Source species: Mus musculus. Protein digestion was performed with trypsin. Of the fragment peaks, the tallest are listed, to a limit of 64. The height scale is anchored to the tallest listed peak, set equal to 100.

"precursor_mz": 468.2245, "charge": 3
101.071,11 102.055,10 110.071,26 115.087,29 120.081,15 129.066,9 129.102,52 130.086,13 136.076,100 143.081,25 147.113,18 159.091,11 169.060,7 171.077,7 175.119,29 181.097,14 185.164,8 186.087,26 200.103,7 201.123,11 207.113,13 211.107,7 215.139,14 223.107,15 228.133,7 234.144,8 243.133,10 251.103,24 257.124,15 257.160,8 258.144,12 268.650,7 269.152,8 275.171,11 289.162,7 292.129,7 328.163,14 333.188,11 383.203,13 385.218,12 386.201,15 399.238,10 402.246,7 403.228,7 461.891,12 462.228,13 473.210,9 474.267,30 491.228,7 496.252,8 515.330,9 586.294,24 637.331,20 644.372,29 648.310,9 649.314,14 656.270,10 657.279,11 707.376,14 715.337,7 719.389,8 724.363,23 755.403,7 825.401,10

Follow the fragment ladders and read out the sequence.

The 3+ precursor ion, m/z 468.2245, has neutral mass 1401.652 Da.

Reading the y ions from the C-terminus, with water plus a proton (19.018) as the start:
y1 147.113: +128.095 = K
y2 275.171: +128.058 = Q
y3 403.228: +128.057 = Q
y4 474.267: +71.039 = A
y5 637.331: +163.064 = Y
y6 724.363: +87.032 = S
y7 825.401: +101.038 = T
Step from the last y ion to MH+: 577.26 = an unresolved gap

b ions: N-terminus first, starting mass one proton (1.007):
b2 143.081: +142.074 = a gap consistent with A + A
b3 200.103: +57.022 = G
b4 328.163: +128.060 = Q
b5 491.228: +163.065 = Y

Joining the ladders at b 491.228 and y 825.401: 87.04 = S

Partial sequence: [142.074 Da]GQYSTSYAQQK.

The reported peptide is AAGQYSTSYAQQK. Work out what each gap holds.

142.074 = AA (calculated 142.074)
Total: 1401.652 Da calculated, 1401.652 Da from the precursor.

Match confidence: 0.99
Fragment assignments:
136.076 → imm Y
129.102 → y(1)-H2O
474.267 → y(4)
115.087 → a(2)
143.081 → b(2)
724.363 → y(6)
637.331 → y(5)
147.113 → y(1)
257.124 → AGQ internal
386.201 → y(3)-NH3
328.163 → b(4)
130.086 → y(1)-NH3
258.144 → y(2)-NH3
385.218 → y(3)-H2O
101.071 → imm Q
275.171 → y(2)
825.401 → y(7)
473.210 → b(5)-H2O
257.160 → y(2)-H2O
200.103 → b(3)
403.228 → y(3)
491.228 → b(5)
Another precursor seems to contribute: RLEHSEWESAR, 3+, precursor 467.23. Ions: y(1) 175.119, y(3) 333.188, b(3) 399.238, y(4) 462.228, y(5) 648.310